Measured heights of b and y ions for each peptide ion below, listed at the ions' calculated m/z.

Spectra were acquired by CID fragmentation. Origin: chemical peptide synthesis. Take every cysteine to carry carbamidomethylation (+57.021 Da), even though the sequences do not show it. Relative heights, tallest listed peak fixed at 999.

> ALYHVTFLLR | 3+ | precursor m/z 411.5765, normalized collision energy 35
Mz=524.801 i=999 ann=y8²⁺
Mz=581.343 i=69 ann=y9²⁺
Mz=185.128 i=59 ann=b2
Mz=548.355 i=54 ann=y4
Mz=401.287 i=43 ann=y3
Mz=343.187 i=40 ann=b6²⁺
Mz=288.203 i=35 ann=y2
Mz=473.263 i=15 ann=b8²⁺
Mz=274.681 i=14 ann=y4²⁺
Mz=685.367 i=13 ann=b6
Mz=649.403 i=12 ann=y5
Mz=748.472 i=11 ann=y6
Mz=832.435 i=10 ann=b7
Mz=443.269 i=10 ann=y7²⁺
Mz=201.147 i=8 ann=y3²⁺
Mz=485.251 i=6 ann=b4
Mz=325.205 i=5 ann=y5²⁺
Mz=584.319 i=5 ann=b5
Mz=292.663 i=4 ann=b5²⁺
Mz=374.739 i=3 ann=y6²⁺
Mz=175.119 i=3 ann=y1
Mz=529.805 i=2 ann=b9²⁺
Mz=416.721 i=2 ann=b7²⁺
Mz=945.519 i=1 ann=b8
Mz=348.192 i=1 ann=b3
Mz=144.605 i=1 ann=y2²⁺
Mz=243.129 i=1 ann=b4²⁺

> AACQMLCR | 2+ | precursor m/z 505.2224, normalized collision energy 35
Mz=434.185 i=999 ann=y6²⁺
Mz=707.333 i=288 ann=y5
Mz=448.234 i=249 ann=y3
Mz=579.274 i=231 ann=y4
Mz=335.150 i=229 ann=y2
Mz=675.295 i=122 ann=b6
Mz=867.363 i=118 ann=y6
Mz=562.211 i=118 ann=b5
Mz=303.112 i=106 ann=b3
Mz=835.326 i=89 ann=b7
Mz=469.704 i=75 ann=y7²⁺
Mz=175.119 i=54 ann=y1
Mz=431.171 i=54 ann=b4
Mz=290.141 i=10 ann=y4²⁺
Mz=143.081 i=2 ann=b2
Mz=354.170 i=2 ann=y5²⁺
Mz=938.401 i=2 ann=y7

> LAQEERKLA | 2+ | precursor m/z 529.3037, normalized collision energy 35
Mz=484.780 i=999 ann=b8²⁺
Mz=428.238 i=530 ann=b7²⁺
Mz=472.762 i=318 ann=y8²⁺
Mz=437.243 i=268 ann=y7²⁺
Mz=745.420 i=165 ann=y6
Mz=487.335 i=133 ann=y4
Mz=855.468 i=124 ann=b7
Mz=616.378 i=106 ann=y5
Mz=873.479 i=81 ann=y7
Mz=727.373 i=51 ann=b6
Mz=571.272 i=39 ann=b5
Mz=185.128 i=38 ann=b2
Mz=313.187 i=38 ann=b3
Mz=203.139 i=34 ann=y2
Mz=442.230 i=26 ann=b4
Mz=331.234 i=19 ann=y3
Mz=944.516 i=13 ann=y8
Mz=373.214 i=7 ann=y6²⁺
Mz=244.171 i=6 ann=y4²⁺
Mz=364.190 i=2 ann=b6²⁺

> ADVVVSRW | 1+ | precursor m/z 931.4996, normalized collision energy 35
Mz=745.436 i=999 ann=y6
Mz=727.410 i=88 ann=b7
Mz=385.208 i=20 ann=b4
Mz=484.277 i=15 ann=b5
Mz=646.367 i=11 ann=y5
Mz=286.140 i=9 ann=b3
Mz=448.230 i=5 ann=y3
Mz=571.309 i=5 ann=b6
Mz=547.299 i=5 ann=y4
Mz=361.198 i=4 ann=y2
Mz=860.462 i=3 ann=y7

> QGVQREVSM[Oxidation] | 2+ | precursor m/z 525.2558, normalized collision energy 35
Mz=253.085 i=999 ann=y2
Mz=797.426 i=457 ann=b7
Mz=637.297 i=274 ann=y5
Mz=765.356 i=224 ann=y6
Mz=166.053 i=199 ann=y1
Mz=884.458 i=171 ann=b8
Mz=285.156 i=142 ann=b3
Mz=285.161 i=142 ann=b5²⁺
Mz=352.154 i=100 ann=y3
Mz=442.733 i=61 ann=b8²⁺
Mz=698.358 i=60 ann=b6
Mz=432.716 i=59 ann=y7²⁺
Mz=481.196 i=51 ann=y4
Mz=864.424 i=46 ann=y7
Mz=383.182 i=37 ann=y6²⁺
Mz=569.315 i=27 ann=b5
Mz=413.214 i=26 ann=b4
Mz=921.446 i=23 ann=y8
Mz=186.087 i=23 ann=b2
Mz=461.227 i=18 ann=y8²⁺
Mz=399.217 i=6 ann=b7²⁺
Mz=349.683 i=5 ann=b6²⁺

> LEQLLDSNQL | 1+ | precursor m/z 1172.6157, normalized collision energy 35
Mz=1041.521 i=999 ann=b9
Mz=913.463 i=280 ann=b8
Mz=712.388 i=250 ann=b6
Mz=597.361 i=248 ann=b5
Mz=799.420 i=219 ann=b7
Mz=930.489 i=183 ann=y8
Mz=689.346 i=122 ann=y6
Mz=802.430 i=107 ann=y7
Mz=484.277 i=78 ann=b4
Mz=371.193 i=47 ann=b3
Mz=576.262 i=40 ann=y5
Mz=1059.532 i=21 ann=y9
Mz=374.203 i=5 ann=y3
Mz=461.235 i=3 ann=y4

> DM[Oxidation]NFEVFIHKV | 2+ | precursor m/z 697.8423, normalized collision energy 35
Mz=639.303 i=999 ann=b10²⁺
Mz=643.393 i=705 ann=y5
Mz=640.329 i=565 ann=y10²⁺
Mz=871.504 i=481 ann=y7
Mz=383.240 i=448 ann=y3
Mz=496.324 i=394 ann=y4
Mz=1149.503 i=338 ann=b9
Mz=653.224 i=325 ann=b5
Mz=742.461 i=312 ann=y6
Mz=1132.615 i=275 ann=y9
Mz=524.181 i=267 ann=b4
Mz=566.811 i=257 ann=y9²⁺
Mz=246.181 i=232 ann=y2
Mz=1012.444 i=194 ann=b8
Mz=752.292 i=184 ann=b6
Mz=1018.572 i=167 ann=y8
Mz=263.070 i=145 ann=b2
Mz=377.113 i=129 ann=b3
Mz=899.360 i=125 ann=b7
Mz=575.255 i=103 ann=b9²⁺
Mz=322.200 i=22 ann=y5²⁺
Mz=436.255 i=17 ann=y7²⁺
Mz=1277.598 i=13 ann=b10
Mz=1279.650 i=3 ann=y10